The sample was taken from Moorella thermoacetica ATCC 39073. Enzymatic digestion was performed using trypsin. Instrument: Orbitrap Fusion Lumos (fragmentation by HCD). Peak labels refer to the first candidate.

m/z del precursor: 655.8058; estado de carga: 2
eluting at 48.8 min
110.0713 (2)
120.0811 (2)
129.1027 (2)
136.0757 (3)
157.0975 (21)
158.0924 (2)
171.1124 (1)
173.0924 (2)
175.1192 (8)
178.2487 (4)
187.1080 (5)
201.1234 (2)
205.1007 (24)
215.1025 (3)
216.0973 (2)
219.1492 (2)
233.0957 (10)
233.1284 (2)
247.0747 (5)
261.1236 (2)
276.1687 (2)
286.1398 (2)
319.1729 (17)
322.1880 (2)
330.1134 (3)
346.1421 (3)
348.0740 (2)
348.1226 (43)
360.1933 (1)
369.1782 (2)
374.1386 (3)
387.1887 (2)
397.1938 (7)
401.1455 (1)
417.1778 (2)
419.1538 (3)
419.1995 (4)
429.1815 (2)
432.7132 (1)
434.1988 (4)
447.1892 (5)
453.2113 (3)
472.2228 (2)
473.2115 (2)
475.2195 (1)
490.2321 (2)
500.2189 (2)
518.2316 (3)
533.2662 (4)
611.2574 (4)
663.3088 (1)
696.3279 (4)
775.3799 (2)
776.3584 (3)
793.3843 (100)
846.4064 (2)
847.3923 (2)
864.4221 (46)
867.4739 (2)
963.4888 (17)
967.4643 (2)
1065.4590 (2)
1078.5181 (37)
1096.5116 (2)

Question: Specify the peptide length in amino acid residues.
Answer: The peptide has 12 residues.

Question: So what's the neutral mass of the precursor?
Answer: The neutral mass is 1309.597 Da, from (m/z − 1.00728) × 2.

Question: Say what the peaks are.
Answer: Y immonium = 136.0757, y1-NH3 = 158.0924, internal VA = 171.1124, y1 = 175.1192, internal DV-CO = 187.1080, a2 = 205.1007, internal DV = 215.1025, b2 = 233.0957, internal PY-CO = 233.1284, internal MD = 247.0747, internal PY = 261.1236, internal DVA = 286.1398, y3 = 319.1729, b3-H2O = 330.1134, internal MDV = 346.1421, b3 = 348.1226, internal PYV = 360.1933, y7++ = 397.1938, y4-NH3 = 417.1778, a4 = 419.1995, b4-H2O = 429.1815, y8++ = 432.7132, y4 = 434.1988, b4 = 447.1892, internal PYVD = 475.2195, a5 = 490.2321, b5-H2O = 500.2189, b5 = 518.2316, y5 = 533.2662, y6 = 696.3279, y7-H2O = 775.3799, y7-NH3 = 776.3584, y7 = 793.3843, y8-H2O = 846.4064, y8-NH3 = 847.3923, y8 = 864.4221, y9 = 963.4888, y10 = 1078.5181

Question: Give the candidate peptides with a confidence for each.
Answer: {"TMDVAPYVDSGR": "99%"}

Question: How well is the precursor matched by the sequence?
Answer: Error in ppm: -0.2 (calculated m/z 655.8059).

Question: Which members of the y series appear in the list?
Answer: y1, y3, y4, y5, y6, y7, y8, y9 and y10.